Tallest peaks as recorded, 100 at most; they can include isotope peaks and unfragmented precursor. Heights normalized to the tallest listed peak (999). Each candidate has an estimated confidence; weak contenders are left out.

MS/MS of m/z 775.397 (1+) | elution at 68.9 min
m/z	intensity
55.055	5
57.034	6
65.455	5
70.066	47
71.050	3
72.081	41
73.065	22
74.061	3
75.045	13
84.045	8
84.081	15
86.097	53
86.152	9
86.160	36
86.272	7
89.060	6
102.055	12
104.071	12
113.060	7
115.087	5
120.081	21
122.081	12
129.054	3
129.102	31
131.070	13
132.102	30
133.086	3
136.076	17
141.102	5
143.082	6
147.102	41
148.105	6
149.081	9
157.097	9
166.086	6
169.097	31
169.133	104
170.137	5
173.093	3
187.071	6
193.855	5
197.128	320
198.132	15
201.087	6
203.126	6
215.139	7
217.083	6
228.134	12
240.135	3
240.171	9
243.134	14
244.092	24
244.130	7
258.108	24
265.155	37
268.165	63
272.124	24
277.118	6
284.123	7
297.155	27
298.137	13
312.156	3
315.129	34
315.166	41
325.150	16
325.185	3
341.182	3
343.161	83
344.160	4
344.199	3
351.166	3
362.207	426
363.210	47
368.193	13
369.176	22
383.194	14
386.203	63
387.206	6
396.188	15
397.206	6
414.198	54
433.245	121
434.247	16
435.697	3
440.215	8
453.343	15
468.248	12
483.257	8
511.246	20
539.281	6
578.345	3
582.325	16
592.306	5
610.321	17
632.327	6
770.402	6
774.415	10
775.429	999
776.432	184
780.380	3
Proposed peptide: ADGVAPVF
Confidence in the match: secure
Modifications: none | Elemental formula: C36H54N8O11 | Theoretical neutral mass: 774.3912 Da | Bonds covered: 6 of 7 | Stretches of unproven order: A1-D2
Assignments: 70.066 imm(P), 72.081 imm(V), 120.081 imm(F), 129.102 internal GV-CO, 141.102 internal AP-CO, 157.097 internal GV, 166.086 y1, 169.097 internal AP, 169.133 internal PV-CO, 170.137 internal PV-CO isotope, 187.071 b2, 197.128 internal PV, 198.132 internal PV isotope, 228.134 internal GVA, 244.092 b3, 265.155 y2, 268.165 internal VAP, 272.124 internal DGV, 315.166 a4, 325.150 b4-H2O, 325.185 internal GVAP, 343.161 b4, 344.199 y3-H2O, 362.207 y3, 363.210 y3 isotope, 386.203 a5, 387.206 a5 isotope, 396.188 b5-H2O, 414.198 b5, 433.245 y4, 434.247 y4 isotope, 483.257 a6, 511.246 b6, 582.325 a7, 592.306 b7-H2O, 610.321 b7

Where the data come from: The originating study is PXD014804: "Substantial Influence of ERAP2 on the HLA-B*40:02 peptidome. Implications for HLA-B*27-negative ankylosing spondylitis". The sample material stems from Homo sapiens. The sample: strain: HMy2.C1R transfected with HLA-B*40:02; material: B lymphoblastoid cells; extract: HLA class I-bound peptides (W6/32 immunoaffinity, acid elution). The peptides were analyzed without enzymatic digestion. Peptides were fragmented with HCD and the spectra were recorded on Q Exactive.